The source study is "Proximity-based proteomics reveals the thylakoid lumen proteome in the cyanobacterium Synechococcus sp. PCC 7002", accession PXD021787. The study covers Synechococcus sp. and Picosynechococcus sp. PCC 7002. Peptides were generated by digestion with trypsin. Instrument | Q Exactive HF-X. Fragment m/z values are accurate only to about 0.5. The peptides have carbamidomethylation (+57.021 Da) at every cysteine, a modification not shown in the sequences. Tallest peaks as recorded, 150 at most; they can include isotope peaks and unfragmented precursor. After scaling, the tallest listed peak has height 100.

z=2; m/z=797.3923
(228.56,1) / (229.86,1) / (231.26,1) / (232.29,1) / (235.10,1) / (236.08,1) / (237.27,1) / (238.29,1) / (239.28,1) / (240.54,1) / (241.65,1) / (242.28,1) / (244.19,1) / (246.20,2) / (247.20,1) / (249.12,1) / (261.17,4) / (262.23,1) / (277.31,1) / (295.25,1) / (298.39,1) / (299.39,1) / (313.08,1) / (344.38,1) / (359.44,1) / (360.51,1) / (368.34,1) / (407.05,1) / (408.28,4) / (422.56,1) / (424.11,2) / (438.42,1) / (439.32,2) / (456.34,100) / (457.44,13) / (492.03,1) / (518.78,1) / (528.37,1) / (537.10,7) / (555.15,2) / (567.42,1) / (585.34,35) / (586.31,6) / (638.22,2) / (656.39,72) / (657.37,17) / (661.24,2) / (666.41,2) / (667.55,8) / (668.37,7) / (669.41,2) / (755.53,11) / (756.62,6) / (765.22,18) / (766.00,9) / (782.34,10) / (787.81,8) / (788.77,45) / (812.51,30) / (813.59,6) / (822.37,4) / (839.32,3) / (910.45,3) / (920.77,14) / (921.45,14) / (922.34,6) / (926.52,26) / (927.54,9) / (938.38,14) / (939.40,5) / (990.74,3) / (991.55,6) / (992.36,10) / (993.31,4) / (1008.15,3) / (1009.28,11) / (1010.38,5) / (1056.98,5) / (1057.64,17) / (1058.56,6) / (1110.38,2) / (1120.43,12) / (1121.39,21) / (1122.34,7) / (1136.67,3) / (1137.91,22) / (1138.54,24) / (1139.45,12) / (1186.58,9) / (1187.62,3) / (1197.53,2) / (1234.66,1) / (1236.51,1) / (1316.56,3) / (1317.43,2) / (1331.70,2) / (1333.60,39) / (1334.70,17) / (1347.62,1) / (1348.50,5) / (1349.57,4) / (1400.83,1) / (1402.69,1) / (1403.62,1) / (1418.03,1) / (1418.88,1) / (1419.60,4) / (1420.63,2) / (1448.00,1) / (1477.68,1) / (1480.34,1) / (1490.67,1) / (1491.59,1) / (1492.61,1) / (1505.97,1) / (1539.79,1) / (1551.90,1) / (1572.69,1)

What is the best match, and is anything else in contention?
IM[Oxidation]FEMNGVAEPIAR, 99%

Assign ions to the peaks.
246.20: y2
456.34: y4
585.34: y5
656.39: y6
755.53: y7
812.51: y8
926.52: y9
1057.64: y10
1186.58: y11
1333.60: y12
667.55: y12 2+
261.17: b2
408.28: b3
782.34: b6
839.32: b7
938.38: b8
1138.54: b10
1348.50: b12
1419.60: b13
1316.56: y12-NH3
765.22: b6-NH3
822.37: b7-NH3
921.45: b8-NH3
991.55: b9-H2O
992.36: b9-NH3
1120.43: b10-H2O
1121.39: b10-NH3
910.45: a8
788.77: prec-H2O 2+
457.44: y4 isotope
586.31: y5 isotope
657.37: y6 isotope
756.62: y7 isotope
813.59: y8 isotope
922.34: b8-NH3 isotope
927.54: y9 isotope
939.40: b8 isotope
993.31: b9-NH3 isotope
1058.56: y10 isotope
1122.34: b10-NH3 isotope
1139.45: b10 isotope
1187.62: y11 isotope
1317.43: y12-NH3 isotope
1334.70: y12 isotope
1349.57: b12 isotope
1420.63: b13 isotope

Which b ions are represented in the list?
b2, b3, b6, b7, b8, b10, b12 and b13.

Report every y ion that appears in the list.
y2, y4, y5, y6, y7, y8, y9, y10, y11 and y12.